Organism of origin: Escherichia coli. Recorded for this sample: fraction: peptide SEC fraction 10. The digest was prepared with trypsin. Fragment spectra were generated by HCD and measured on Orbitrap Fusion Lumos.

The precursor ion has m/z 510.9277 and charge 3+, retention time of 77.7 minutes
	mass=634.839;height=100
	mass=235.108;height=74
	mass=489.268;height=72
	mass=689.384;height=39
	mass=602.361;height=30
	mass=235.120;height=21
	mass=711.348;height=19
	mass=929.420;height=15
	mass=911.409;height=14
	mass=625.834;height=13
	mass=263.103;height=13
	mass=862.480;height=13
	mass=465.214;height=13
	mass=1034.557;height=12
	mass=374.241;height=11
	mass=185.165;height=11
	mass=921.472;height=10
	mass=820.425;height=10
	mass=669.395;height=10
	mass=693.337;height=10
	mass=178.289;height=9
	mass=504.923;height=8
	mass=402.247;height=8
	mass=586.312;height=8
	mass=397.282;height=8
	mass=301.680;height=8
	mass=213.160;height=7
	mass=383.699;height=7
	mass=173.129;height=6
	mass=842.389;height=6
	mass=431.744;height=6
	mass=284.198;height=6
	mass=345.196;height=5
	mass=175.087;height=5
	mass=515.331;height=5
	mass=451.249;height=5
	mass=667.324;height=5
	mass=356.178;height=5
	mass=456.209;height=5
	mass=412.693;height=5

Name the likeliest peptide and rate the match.
- DFPHLTMSIN[+0.9840]GGIK	0.99

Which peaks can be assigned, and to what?
a2	235.108
int. PH	235.120
b2	263.103
y6²⁺	301.680
y7²⁺	345.196
b6²⁺	356.178
y4	374.241
b7-H2O²⁺	412.693
b8-H2O²⁺	456.209
b8²⁺	465.214
y5	489.268
parent-H2O³⁺	504.923
y11²⁺	586.312
y12-H2O²⁺	625.834
y12²⁺	634.839
int. PHLTMS	667.324
y7	689.384
b6-H2O	693.337
b6	711.348
y8	820.425
b7	842.389
b8-H2O	911.409
y9	921.472
b8	929.420
y10	1034.557

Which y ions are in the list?
y4, y5, y6, y7, y8, y9, y10, y11 and y12.

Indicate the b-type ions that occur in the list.
b2, b6, b7 and b8.

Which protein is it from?
tRNA-dihydrouridine(20/20a) synthase (dusA, Q8X5V6), residues 217 to 230.